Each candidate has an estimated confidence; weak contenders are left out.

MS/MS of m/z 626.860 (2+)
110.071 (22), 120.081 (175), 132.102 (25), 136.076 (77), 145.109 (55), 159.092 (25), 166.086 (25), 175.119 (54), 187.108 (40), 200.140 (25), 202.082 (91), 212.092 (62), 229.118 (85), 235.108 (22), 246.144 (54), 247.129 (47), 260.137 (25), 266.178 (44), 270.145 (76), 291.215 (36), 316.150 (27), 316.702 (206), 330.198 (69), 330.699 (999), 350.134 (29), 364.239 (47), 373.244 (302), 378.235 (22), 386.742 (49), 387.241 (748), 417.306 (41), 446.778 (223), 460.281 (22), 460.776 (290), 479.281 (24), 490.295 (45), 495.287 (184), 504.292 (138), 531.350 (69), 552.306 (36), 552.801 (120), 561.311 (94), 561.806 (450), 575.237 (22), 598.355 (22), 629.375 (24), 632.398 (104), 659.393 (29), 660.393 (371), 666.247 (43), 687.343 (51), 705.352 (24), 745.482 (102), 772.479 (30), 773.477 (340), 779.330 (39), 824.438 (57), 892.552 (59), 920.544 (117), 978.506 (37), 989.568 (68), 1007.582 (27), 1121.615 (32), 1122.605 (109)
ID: (itraq4)-K(itraq4)NELFSNL
Estimated confidence: 99%
Mods: an iTRAQ 4-plex tag on the N-terminus and an iTRAQ 4-plex tag on K1; Explained intensity: 50%; Cleavages seen: 7 of 7; From protein: Na(+)/H(+) exchange regulatory cofactor NHE-RF1 (Nherf1, P70441); Residues: 348-355; Residues whose order the peaks leave open: none
Annotation: 387.241 = b4^2+, 660.393 = b3, 773.477 = b4, 460.776 = b5^2+, 495.287 = b6-H2O^2+, 120.081 = imm. F, 504.292 = b6^2+, 552.801 = b7-NH3^2+, 920.544 = b5, 632.398 = a3, 745.482 = a4, 561.311 = b7^2+, 202.082 = internal-SN, 229.118 = y2-NH3, 531.350 = b2, 989.568 = b6-H2O, 892.552 = a5, 145.109 = intact tag, 246.144 = y2, 417.306 = b1, 552.306 = b7-H2O^2+, 1121.615 = b7, 1007.582 = b6, 316.150 = y3-NH3, 132.102 = y1, 705.352 = y6-NH3, 378.235 = b4-H2O^2+, 235.108 = internal-FS

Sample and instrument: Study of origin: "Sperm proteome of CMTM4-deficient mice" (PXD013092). The analysed material came from Mus musculus. Conditions of this sample: material: sperm; itraq mix: Cmtm4 knockout and wild type. For digestion, trypsin was used. MS instrument: Q Exactive.